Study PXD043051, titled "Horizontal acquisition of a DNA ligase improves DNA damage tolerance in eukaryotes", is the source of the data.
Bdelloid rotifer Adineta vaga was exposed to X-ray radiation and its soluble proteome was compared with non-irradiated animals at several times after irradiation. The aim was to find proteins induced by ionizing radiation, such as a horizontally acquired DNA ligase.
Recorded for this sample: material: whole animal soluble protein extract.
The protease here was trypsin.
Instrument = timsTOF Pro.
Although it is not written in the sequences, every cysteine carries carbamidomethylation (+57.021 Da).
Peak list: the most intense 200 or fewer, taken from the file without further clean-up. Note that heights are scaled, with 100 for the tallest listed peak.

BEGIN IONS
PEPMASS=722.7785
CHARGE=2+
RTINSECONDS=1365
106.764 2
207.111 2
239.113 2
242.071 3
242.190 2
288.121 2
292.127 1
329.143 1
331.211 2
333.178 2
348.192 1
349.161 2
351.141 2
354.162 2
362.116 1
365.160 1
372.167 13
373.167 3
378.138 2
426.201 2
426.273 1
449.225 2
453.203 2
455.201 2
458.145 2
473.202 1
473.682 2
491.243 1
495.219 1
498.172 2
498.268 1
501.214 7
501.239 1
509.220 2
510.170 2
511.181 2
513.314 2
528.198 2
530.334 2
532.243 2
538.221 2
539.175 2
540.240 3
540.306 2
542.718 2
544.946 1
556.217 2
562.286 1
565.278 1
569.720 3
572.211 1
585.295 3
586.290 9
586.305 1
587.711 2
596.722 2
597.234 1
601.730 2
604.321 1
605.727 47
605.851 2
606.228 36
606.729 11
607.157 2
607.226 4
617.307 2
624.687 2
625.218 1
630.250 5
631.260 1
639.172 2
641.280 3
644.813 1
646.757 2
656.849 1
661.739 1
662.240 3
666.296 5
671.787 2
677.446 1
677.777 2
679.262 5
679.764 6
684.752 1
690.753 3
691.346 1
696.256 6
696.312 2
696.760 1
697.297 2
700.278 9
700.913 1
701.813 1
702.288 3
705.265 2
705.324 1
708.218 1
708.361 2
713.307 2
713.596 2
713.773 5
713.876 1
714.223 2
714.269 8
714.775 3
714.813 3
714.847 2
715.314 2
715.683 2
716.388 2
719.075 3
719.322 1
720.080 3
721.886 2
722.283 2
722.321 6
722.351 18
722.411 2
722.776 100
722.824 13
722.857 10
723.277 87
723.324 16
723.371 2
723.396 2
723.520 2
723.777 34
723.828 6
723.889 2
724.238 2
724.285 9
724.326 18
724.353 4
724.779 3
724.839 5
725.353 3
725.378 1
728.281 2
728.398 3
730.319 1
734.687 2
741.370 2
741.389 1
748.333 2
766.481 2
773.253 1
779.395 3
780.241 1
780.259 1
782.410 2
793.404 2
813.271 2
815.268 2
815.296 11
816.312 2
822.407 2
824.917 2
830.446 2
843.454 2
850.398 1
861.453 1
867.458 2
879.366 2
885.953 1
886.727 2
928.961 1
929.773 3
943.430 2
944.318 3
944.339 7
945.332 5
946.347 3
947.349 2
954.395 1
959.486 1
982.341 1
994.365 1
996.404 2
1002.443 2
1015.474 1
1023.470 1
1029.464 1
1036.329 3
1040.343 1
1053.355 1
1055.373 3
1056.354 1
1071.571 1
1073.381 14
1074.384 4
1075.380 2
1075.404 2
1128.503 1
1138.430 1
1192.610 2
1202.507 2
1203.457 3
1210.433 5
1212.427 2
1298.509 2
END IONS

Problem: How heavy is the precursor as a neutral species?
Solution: By the relation M = (m/z − 1.00728) × 2, M is 1443.542 Da.

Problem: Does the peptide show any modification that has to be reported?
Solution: No, there is none to report.

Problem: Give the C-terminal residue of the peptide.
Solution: Arginine (R)

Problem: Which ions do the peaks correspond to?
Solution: 722.78 (precursor^2); 723.28 (precursor^2+i); 605.73 (y9^2); 606.23 (y9^2+i); 1073.38 (y8); 372.17 (b3); 606.73 (y9^2+2i); 815.30 (y6); 700.28 (y5); 714.27 (precursor-17^2); 501.21 (b4); 944.34 (y7); 679.76 (y10^2+i); 630.25 (b5); 1210.43 (y9); 679.26 (y10^2); 713.77 (precursor-18^2); 1074.38 (y8+i); 607.23 (y9^2+3i); 373.17 (b3+i); 714.78 (precursor-17^2+i); 540.24 (y4); 1055.37 (y8-18); 1075.38 (y8+2i); 207.11 (a2); 511.18 (internal-HEED); 596.72 (y9-18^2); 453.20 (y3); 1056.35 (y8-17)

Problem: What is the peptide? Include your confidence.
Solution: SFHEEDCSYDR
Assignment confidence: firm

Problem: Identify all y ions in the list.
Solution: y3, y4, y5, y6, y7, y8, y9 and y10.